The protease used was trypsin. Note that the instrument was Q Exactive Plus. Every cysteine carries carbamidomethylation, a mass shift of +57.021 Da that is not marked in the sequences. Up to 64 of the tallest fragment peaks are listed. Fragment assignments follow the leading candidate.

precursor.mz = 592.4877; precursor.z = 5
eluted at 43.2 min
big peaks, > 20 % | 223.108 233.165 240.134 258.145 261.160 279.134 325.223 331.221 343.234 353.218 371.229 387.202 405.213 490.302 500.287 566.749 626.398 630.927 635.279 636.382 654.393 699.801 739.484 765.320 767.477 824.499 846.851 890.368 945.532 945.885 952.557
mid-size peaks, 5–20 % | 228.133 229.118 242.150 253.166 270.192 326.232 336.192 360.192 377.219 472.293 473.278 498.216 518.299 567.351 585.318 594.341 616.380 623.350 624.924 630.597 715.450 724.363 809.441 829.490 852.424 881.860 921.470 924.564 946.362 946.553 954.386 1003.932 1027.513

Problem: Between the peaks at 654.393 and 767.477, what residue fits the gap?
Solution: gap=113.084; residue=leucine or isoleucine (L/I); residue mass=113.084

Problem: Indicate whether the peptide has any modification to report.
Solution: No, none.

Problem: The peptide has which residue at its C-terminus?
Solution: R (arginine).

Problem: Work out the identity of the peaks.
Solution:
* 331.22 = y2 +RR
* 498.22 = y8++
* 566.75 = y9++ +H
* 635.28 = y10++ +H
* 699.80 = y11++ +E
* 765.32 = y12++ +M
* 846.85 = y13++ +Y
* 890.37 = y14++ +S
* 1003.93 = y16++ +VQ
* 270.19 = b2 +IR
* 654.39 = b6
* 767.48 = b7 +I
* 824.50 = b8 +G
* 952.56 = b9 +Q
* 881.86 = y14-NH3++
* 945.89 = y15-NH3++
* 253.17 = b2-NH3
* 636.38 = b6-H2O
* 626.40 = a6
* 739.48 = a7
* 924.56 = a9
* 240.13 = internal-SIG-H2O
* 258.15 = internal-SIG

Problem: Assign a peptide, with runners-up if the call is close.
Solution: IRPISSIGQVQSYMEHHCSNSTDRR (secure)

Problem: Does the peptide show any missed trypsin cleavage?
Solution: 1, after R24.

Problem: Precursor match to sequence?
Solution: Against the calculated m/z of 592.4870, the error is +1.2 ppm.

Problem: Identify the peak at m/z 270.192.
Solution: m/z 270.192 = b2; the first 2 residues (IR), charge 1+.